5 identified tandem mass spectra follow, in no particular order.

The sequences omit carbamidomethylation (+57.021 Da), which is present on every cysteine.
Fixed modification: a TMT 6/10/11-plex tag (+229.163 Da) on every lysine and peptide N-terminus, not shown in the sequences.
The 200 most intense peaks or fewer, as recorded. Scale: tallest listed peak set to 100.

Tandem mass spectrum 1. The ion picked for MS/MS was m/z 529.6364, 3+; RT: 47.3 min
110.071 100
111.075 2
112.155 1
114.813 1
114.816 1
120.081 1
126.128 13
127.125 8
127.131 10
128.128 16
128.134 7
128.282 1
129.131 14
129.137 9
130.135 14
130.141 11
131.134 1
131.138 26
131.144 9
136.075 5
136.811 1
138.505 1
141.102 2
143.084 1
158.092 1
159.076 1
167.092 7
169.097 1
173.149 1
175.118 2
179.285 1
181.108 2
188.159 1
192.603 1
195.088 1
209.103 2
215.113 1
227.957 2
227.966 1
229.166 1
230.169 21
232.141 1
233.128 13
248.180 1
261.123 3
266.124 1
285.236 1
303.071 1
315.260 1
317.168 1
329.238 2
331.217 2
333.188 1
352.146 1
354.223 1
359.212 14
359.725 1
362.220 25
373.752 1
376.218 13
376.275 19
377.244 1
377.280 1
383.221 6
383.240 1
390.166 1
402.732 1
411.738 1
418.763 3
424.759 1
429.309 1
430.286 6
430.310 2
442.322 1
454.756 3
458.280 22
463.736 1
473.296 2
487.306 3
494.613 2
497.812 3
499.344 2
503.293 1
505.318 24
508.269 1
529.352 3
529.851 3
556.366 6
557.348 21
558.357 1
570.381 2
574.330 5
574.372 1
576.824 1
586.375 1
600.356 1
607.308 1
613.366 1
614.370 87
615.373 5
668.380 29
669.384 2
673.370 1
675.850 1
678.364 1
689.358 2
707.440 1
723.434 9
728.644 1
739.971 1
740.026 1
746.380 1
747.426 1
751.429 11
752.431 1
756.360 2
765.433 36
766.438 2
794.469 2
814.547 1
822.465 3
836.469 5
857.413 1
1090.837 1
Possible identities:
  EVVGHAPYEK, very high
Precursor mass error: +0.2 ppm
Source protein: Large ribosomal subunit protein eL36 (RpL36, P49630)
Species: Drosophila melanogaster
Residues the ladder does not order: none
Peak labels:
376.28: y1
505.32: y2
668.38: y3
765.43: y4
383.22: y4 2+
836.47: y5
359.21: b1
458.28: b2
557.35: b3
614.37: b4
751.43: b5
376.22: b5 2+
822.47: b6
411.74: b6 2+
487.31: y2-H2O
747.43: y4-H2O
402.73: b6-H2O 2+
331.22: a1
430.29: a2
586.38: a4
723.43: a5
794.47: a6
141.10: internal AP-CO
167.09: internal GH-CO
169.10: internal AP
181.11: internal HA-CO
195.09: internal GH
209.10: internal HA
233.13: internal PY-CO
261.12: internal PY
266.12: internal GHA
390.17: internal PYE
110.07: imm. H
136.08: imm. Y
230.17: tag ion
126.13: reporter
127.13: reporter
127.13: reporter
128.13: reporter
128.13: reporter
129.13: reporter
129.14: reporter
130.14: reporter
130.14: reporter
131.13: reporter
131.14: reporter
131.14: reporter
111.08: imm. H isotope
377.28: y1 isotope
558.36: b3 isotope
615.37: b4 isotope
669.38: y3 isotope
752.43: b5 isotope
766.44: y4 isotope

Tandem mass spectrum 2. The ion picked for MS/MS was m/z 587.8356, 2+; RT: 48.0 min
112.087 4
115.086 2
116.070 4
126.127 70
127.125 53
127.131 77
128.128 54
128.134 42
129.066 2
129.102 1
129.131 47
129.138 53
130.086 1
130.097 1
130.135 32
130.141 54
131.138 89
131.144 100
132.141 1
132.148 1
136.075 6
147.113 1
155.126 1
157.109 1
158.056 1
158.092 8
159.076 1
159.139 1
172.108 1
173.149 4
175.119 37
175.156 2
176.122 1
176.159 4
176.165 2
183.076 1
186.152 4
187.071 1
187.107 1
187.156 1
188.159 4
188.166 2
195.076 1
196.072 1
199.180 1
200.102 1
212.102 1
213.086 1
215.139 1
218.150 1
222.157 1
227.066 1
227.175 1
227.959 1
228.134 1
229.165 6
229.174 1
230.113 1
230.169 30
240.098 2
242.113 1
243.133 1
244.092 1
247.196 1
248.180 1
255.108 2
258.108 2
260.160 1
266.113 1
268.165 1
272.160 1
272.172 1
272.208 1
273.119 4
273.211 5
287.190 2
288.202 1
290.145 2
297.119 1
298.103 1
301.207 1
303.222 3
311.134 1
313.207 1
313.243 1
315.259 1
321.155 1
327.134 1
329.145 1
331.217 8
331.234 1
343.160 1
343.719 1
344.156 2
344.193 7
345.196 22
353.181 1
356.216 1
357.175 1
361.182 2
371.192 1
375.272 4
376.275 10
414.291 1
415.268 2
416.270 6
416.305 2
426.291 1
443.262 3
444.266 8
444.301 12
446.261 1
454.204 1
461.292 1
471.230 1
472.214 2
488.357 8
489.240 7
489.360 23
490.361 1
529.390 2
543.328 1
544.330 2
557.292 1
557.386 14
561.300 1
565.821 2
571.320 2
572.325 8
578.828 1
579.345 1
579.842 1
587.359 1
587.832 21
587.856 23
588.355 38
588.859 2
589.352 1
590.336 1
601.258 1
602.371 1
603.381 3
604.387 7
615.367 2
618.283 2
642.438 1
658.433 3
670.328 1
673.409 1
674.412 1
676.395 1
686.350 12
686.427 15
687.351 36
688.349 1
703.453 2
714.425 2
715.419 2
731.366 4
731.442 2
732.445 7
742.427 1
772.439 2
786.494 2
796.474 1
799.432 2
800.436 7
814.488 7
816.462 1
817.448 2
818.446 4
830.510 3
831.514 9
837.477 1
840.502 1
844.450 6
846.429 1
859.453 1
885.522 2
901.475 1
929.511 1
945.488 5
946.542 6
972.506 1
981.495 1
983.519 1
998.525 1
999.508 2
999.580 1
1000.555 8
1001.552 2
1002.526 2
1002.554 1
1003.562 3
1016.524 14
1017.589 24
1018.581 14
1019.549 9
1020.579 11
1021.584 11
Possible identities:
  TLLEQADR, very high
Precursor mass error: +0.9 ppm
Residues the ladder does not order: none
Peak labels:
175.12: y1
290.15: y2
361.18: y3
489.24: y4
618.28: y5
731.37: y6
844.45: y7
331.22: b1
444.30: b2
557.39: b3
686.43: b4
814.49: b5
885.52: b6
1000.56: b7
157.11: y1-H2O
158.09: y1-NH3
273.12: y2-NH3
344.16: y3-NH3
471.23: y4-H2O
472.21: y4-NH3
601.26: y5-NH3
426.29: b2-H2O
796.47: b5-H2O
983.52: b7-NH3
303.22: a1
416.31: a2
529.39: a3
658.43: a4
786.49: a5
578.83: p-H2O 2+
587.83: p 2+
311.13: internal EQA-H2O
329.15: internal EQA
353.18: internal LEQ-H2O
356.22: internal LLE
371.19: internal LEQ
112.09: imm. R-NH3
230.17: tag ion
126.13: reporter
127.13: reporter
127.13: reporter
128.13: reporter
128.13: reporter
129.13: reporter
129.14: reporter
130.14: reporter
130.14: reporter
131.14: reporter
131.14: reporter
132.14: reporter isotope
132.15: reporter isotope
176.12: y1 isotope
1001.55: b7 isotope
1002.55: b7 2nd isotope

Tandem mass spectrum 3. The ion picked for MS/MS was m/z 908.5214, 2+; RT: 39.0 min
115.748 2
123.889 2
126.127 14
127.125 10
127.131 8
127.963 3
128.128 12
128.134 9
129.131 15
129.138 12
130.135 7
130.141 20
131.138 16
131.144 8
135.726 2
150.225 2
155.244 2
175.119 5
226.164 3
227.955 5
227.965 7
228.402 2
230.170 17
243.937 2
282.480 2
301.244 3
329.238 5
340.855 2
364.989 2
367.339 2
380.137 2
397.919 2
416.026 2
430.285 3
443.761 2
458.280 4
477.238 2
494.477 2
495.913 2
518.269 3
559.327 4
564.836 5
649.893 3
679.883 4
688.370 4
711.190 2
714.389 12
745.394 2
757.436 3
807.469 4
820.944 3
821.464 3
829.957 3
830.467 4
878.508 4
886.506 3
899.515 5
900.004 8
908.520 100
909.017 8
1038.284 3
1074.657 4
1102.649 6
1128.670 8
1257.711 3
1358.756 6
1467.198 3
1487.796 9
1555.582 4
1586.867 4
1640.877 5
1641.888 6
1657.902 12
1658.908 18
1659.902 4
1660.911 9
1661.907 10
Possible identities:
  VETEGKPVTNQR, very high
Precursor mass error: +1.5 ppm
Source protein: Bleomycin hydrolase (Dmel\CG1440, X2JEJ0)
Species: Drosophila melanogaster
Residues the ladder does not order: P7-V8, T9-N10
Peak labels:
175.12: y1
518.27: y4
714.39: y6
1128.67: y8
564.84: y8 2+
1257.71: y9
1358.76: y10
679.88: y10 2+
1487.80: y11
329.24: b1
458.28: b2
559.33: b3
688.37: b4
745.39: b5
1102.65: b6
649.89: b8 2+
757.44: b10 2+
821.46: b11 2+
301.24: a1
430.29: a2
1074.66: a6
899.52: p-H2O 2+
900.00: p-NH3 2+
908.52: p 2+
230.17: tag ion
126.13: reporter
127.13: reporter
127.13: reporter
128.13: reporter
128.13: reporter
129.13: reporter
129.14: reporter
130.14: reporter
130.14: reporter
131.14: reporter
131.14: reporter
909.02: p 2+ isotope

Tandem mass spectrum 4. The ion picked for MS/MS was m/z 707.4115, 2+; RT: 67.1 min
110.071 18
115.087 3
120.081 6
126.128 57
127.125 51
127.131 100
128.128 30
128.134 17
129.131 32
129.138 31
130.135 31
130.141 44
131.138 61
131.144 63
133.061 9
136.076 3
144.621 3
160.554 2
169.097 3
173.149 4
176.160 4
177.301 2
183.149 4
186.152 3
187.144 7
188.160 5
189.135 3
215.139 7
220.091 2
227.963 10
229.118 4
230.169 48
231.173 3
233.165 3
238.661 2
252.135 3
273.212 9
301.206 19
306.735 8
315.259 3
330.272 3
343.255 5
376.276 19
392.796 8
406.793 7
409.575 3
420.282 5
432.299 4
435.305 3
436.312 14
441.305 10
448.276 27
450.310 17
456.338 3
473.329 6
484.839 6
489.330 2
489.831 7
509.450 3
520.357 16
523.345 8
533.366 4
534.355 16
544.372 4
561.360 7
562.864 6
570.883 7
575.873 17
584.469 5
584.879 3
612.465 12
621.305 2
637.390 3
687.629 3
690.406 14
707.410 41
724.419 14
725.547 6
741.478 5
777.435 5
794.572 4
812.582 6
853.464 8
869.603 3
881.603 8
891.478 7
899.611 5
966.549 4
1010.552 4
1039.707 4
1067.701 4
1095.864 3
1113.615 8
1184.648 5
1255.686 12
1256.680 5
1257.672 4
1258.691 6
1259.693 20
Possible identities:
  AFIESNFK, very high
Precursor mass error: +1.1 ppm
Source protein: GH15296p (Scp1, Q8MSI2)
Species: Drosophila melanogaster
Residues the ladder does not order: none
Peak labels:
376.28: y1
523.35: y2
637.39: y3
724.42: y4
853.46: y5
966.55: y6
1113.62: y7
301.21: b1
448.28: b2
561.36: b3
690.41: b4
777.44: b5
891.48: b6
273.21: a1
420.28: a2
533.37: a3
707.41: p 2+
120.08: imm. F
230.17: tag ion
126.13: reporter
127.13: reporter
127.13: reporter
128.13: reporter
128.13: reporter
129.13: reporter
129.14: reporter
130.14: reporter
130.14: reporter
131.14: reporter
131.14: reporter
231.17: tag ion isotope

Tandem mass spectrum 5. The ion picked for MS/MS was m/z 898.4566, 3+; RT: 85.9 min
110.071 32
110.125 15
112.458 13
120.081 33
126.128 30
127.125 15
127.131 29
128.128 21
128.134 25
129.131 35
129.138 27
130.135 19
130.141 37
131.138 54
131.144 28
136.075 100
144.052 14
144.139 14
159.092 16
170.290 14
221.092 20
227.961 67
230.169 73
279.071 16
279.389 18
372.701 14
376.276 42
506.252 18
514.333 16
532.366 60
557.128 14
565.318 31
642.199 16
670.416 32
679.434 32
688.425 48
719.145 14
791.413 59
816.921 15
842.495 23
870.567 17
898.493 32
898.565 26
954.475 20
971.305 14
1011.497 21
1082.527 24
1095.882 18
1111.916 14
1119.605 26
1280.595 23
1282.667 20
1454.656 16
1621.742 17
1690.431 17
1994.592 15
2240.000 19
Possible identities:
  SFTPEYGAESIYGGYYFGVK, very high
Precursor mass error: +0.5 ppm
Source protein: Coatomer subunit beta' (beta'COP, O62621)
Species: Drosophila melanogaster
Residues the ladder does not order: S1-T3, P4-E5, E9-I11, G13-Y15, G18-V19
Peak labels:
376.28: y1
532.37: y3
679.43: y4
842.50: y5
1119.61: y8
1282.67: y9
565.32: b3
791.41: b5
954.48: b6
1011.50: b7
1082.53: b8
1280.60: b10-H2O
221.09: internal YG
120.08: imm. F
136.08: imm. Y
230.17: tag ion
126.13: reporter
127.13: reporter
127.13: reporter
128.13: reporter
128.13: reporter
129.13: reporter
129.14: reporter
130.14: reporter
130.14: reporter
131.14: reporter
131.14: reporter

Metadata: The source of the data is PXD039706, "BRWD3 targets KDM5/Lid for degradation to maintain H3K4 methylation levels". The analysed material came from Drosophila melanogaster. The sample: material: embryos; time: 18-24 h after egg laying; extract: anti-HA immunoprecipitation; mixed conditions: BRWD3-HA IP and Oregon-R control IP, 3 replicates each. The enzyme used for digestion was trypsin. Instrument: Orbitrap Fusion (fragmentation by HCD).